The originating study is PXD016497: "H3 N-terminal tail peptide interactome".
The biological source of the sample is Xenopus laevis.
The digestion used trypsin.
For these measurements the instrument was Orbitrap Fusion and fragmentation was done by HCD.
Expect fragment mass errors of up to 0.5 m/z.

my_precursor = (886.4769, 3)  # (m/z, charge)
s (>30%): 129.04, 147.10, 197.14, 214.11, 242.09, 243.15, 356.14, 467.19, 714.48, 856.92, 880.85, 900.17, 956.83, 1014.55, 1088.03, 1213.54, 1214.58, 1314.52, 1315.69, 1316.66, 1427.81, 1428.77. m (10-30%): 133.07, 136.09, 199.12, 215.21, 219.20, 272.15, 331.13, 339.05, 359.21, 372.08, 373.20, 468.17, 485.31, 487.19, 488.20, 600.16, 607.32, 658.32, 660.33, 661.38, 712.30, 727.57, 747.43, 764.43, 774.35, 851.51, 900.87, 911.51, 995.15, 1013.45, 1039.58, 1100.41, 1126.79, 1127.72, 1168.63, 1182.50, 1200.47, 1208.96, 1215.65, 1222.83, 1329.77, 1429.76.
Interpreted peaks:
y(1) +K: 147.10
y(3) +LV: 359.21
y(6) +STL: 660.33
y(9) +EHL: 1039.58
y(11) +SS: 1213.54
y(11)++: 607.32
y(12)++ +T: 658.32
y(13) +I: 1427.81
y(13)++: 714.48
y(16)++ +GNI: 856.92
y(17)++ +S: 900.17
y(18)++ +L: 956.83
y(19)++ +D: 1014.55
y(20)++ +F: 1088.03
y(22)++ +NQ: 1208.96
b(2) +QI: 242.09
b(3) +N: 356.14
y(1)-H2O: 129.04
b(3)-NH3: 339.05
b(4)-NH3: 467.19
b(10)-NH3: 1100.41
a(2): 214.11
y(11) isotope: 1214.58
Likeliest peptide: QINQFDLSGNIITSSEHLSTLLVK (confident)
Theoretical neutral mass: 2656.4072 Da
Share of listed intensity explained: 45%
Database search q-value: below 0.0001